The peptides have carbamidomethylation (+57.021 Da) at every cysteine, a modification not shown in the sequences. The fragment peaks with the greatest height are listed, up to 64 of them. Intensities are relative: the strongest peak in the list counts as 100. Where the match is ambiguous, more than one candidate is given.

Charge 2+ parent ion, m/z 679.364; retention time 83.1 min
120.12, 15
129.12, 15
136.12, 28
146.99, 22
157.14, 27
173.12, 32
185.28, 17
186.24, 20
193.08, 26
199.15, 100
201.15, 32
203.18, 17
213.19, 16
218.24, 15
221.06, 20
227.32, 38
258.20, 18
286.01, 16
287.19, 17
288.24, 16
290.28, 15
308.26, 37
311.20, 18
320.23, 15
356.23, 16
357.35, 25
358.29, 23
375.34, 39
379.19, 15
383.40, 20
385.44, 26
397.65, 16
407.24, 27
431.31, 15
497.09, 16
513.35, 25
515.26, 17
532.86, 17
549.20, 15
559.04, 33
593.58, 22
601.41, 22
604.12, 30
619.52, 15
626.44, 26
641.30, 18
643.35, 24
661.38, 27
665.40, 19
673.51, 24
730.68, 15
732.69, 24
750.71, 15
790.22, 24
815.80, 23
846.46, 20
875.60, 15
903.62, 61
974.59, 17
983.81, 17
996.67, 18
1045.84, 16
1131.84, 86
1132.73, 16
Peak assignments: 375.34 y3 | 619.52 y5 | 846.46 y7 | 903.62 y8 | 1131.84 y10 | 227.32 b2 | 356.23 b3 | 626.44 b6 | 357.35 y3-H2O | 601.41 y5-H2O | 199.15 a2 | 1132.73 y10 iso1
Rank 1: LIEVGNLEDDLK 99%
Molecular formula: C59H100N14O22
Theoretical neutral mass: 1356.7137 Da
Cleavages seen: 7 of 11
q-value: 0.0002
Protein match: Probable 3-hydroxyacyl-CoA dehydrogenase (DR_2477, P83589)
Residues: 69-80
Measured neutral mass: 1356.713 Da

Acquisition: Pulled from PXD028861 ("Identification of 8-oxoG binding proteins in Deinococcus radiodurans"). Species of origin: Deinococcus radiodurans R1 = ATCC 13939 = DSM 20539. Recorded for this sample: strain: R1 (ATCC 13939); material: whole-cell lysate; genotype: wild type; treatment: 8-oxoG-modified RNA bait; medium: TGY; time: harvested at OD600 0.8; extract: RNA affinity pull-down eluate. Cleavage enzyme: trypsin. The technique used to fragment the peptides was HCD. Low-resolution MS/MS; allow 0.5 m/z on fragment masses.